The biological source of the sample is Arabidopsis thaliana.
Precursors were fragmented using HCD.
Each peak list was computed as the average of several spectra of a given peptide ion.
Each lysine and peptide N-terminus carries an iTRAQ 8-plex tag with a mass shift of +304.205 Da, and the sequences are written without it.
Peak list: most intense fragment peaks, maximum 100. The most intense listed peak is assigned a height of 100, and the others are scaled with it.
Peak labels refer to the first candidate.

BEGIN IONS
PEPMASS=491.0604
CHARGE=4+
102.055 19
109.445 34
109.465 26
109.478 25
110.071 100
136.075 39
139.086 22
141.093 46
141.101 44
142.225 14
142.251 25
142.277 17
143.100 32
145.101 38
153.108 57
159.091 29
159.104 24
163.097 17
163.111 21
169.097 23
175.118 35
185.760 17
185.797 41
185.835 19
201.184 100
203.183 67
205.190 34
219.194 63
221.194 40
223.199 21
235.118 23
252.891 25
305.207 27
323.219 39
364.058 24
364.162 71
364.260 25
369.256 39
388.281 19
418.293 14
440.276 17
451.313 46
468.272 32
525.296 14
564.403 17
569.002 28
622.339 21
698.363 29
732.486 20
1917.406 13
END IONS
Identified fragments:
451.313 y1 +K
564.403 y2 +L
732.486 y4 +PA
468.272 b1 +Y
698.363 b3 +TE
440.276 a1
102.055 Imm-E
136.075 Imm-Y
305.207 cleaved tag
Possible peptides:
* YTEVKPALK (0.90)
Molecular formula: C70[13C]21H153N20[15N]3O23; Calculated monoisotopic mass: 1960.2125 Da; Bond coverage: 5 of 8